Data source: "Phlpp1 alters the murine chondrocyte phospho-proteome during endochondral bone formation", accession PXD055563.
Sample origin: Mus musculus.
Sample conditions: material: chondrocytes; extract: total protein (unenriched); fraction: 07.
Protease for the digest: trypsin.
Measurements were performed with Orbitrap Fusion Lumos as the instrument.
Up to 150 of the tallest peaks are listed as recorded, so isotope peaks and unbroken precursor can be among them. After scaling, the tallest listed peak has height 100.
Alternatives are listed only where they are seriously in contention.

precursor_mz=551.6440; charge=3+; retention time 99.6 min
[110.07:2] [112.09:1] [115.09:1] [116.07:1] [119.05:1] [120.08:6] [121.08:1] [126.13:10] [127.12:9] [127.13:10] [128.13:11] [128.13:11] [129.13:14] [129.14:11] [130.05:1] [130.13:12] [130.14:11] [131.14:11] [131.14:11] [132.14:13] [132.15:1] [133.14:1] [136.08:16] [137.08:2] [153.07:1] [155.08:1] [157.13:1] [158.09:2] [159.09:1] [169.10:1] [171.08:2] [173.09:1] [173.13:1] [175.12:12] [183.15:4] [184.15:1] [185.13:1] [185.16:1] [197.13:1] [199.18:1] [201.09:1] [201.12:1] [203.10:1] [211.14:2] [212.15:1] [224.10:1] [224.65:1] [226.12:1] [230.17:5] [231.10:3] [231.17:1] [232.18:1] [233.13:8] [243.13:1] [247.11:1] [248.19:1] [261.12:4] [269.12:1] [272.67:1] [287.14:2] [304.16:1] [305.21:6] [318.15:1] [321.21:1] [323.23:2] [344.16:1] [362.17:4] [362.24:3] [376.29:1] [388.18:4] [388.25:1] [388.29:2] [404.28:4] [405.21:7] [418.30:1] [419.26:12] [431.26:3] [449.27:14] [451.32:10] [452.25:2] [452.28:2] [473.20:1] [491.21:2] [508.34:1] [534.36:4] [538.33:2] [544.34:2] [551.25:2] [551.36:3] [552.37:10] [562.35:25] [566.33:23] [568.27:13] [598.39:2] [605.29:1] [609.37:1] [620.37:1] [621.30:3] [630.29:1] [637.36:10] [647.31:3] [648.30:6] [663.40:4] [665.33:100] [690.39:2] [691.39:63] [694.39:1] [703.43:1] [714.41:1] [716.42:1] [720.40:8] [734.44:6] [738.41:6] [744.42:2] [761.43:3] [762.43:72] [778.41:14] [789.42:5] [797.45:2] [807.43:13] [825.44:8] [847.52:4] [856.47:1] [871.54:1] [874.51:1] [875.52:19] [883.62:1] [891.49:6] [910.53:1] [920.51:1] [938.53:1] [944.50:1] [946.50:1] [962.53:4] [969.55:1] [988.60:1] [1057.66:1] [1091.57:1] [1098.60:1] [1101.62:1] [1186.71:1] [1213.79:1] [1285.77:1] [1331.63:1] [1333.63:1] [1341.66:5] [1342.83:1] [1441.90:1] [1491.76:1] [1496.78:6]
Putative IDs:
* [+304.2071]-GSLEALLPYTER (99%)
Mods: a TMTpro tag on the N-terminus
Precursor error: -0.2 ppm
Share of listed intensity explained: 74%
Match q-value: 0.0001
Protein's organism: Mus musculus
Explained peaks:
112.09 → imm. R-NH3
126.13 → reporter ion
127.12 → reporter ion
127.13 → reporter ion
128.13 → reporter ion
128.13 → reporter ion
129.13 → reporter ion
129.14 → reporter ion
130.13 → reporter ion
130.14 → reporter ion
131.14 → reporter ion
131.14 → reporter ion
132.14 → reporter ion
132.15 → reporter ion
133.14 → reporter ion
136.08 → imm. Y
137.08 → imm. Y isotope
157.13 → int. AL-CO
158.09 → y1-NH3
173.09 → int. EA-CO
173.13 → int. SL-CO
175.12 → y1
183.15 → int. LP-CO
184.15 → int. LP-CO isotope
185.13 → int. AL
201.09 → int. EA
201.12 → int. SL
203.10 → int. TE-CO
211.14 → int. LP
212.15 → int. LP isotope
231.10 → int. TE
233.13 → int. PY-CO
243.13 → int. LE
261.12 → int. PY
287.14 → y2-NH3
304.16 → y2
305.21 → whole tag
344.16 → int. PYT-H2O
362.17 → int. PYT
362.24 → b1
388.18 → y3-NH3
405.21 → y3
431.26 → b2-H2O
449.27 → b2
491.21 → int. PYTE
534.36 → a3
544.34 → b3-H2O
562.35 → b3
568.27 → y4
647.31 → y5-H2O
648.30 → y5-NH3
663.40 → a4
665.33 → y5
691.39 → b4
734.44 → a5
744.42 → b5-H2O
762.43 → b5
778.41 → y6
847.52 → a6
875.52 → b6
891.49 → y7
962.53 → y8
988.60 → b7
1091.57 → y9